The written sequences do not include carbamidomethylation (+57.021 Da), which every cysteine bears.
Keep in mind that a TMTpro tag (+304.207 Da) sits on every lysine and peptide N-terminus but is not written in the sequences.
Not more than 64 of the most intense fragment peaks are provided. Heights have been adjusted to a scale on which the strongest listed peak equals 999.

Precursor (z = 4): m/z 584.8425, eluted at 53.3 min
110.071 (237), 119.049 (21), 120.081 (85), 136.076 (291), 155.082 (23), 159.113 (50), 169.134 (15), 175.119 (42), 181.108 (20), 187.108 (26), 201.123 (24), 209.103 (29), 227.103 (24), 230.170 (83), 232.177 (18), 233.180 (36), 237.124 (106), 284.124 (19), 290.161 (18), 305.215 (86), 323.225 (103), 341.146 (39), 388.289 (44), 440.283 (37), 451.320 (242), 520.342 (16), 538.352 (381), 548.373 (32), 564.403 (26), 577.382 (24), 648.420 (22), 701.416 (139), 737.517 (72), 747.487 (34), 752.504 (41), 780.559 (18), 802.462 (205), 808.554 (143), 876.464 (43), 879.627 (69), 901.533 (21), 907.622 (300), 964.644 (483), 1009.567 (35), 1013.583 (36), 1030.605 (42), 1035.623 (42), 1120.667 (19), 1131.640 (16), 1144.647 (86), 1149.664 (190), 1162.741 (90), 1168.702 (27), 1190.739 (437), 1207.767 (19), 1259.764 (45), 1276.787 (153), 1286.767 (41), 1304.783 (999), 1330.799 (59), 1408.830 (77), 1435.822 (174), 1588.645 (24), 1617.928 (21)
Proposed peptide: KAVGPENMVTYSK (0.99)
Chemical formula: C86[13C]21H177N19[15N]6O29S
Theoretical neutral mass: 2335.3391 Da
Intensity explained: 70%
Bond coverage: 11 of 12
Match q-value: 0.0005
From protein: OX-2 membrane glycoprotein (Cd200, P04218)
Location: 68-80
Organism: Rattus norvegicus
Stretches of unproven order: P5-E6
Fragment assignments: b_7 = 1304.783; b_4 = 964.644; b_6 = 1190.739; y_2 = 538.352; b_3 = 907.622; immonium Y = 136.076; y_1 = 451.320; y_4 = 802.462; b_8 = 1435.822; a_7 = 1276.787; b_2 = 808.554; y_3 = 701.416; a_6 = 1162.741; intact tag = 305.215; b_1 = 737.517; a_3 = 879.627; b_7-H2O = 1286.767; internal PEN = 341.146; internal PE = 227.103; internal VT = 201.123; internal GP = 155.082; y_5 = 901.533; b_10-H2O = 1617.928; internal GPE = 284.124; a_2 = 780.559; y_2-H2O = 520.342

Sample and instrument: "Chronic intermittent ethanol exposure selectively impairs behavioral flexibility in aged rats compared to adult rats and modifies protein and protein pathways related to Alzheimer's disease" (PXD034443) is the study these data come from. The sample was sourced from Rattus norvegicus. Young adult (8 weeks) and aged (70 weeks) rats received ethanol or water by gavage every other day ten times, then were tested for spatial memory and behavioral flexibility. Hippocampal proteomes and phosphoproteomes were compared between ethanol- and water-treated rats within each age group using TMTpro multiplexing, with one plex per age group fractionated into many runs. The sample: material: hippocampus; time: young adult (8 weeks old at start); tmt mix: ethanol gavage and water gavage rats; fraction: 13. The protease here was trypsin. These spectra were measured on Q Exactive HF.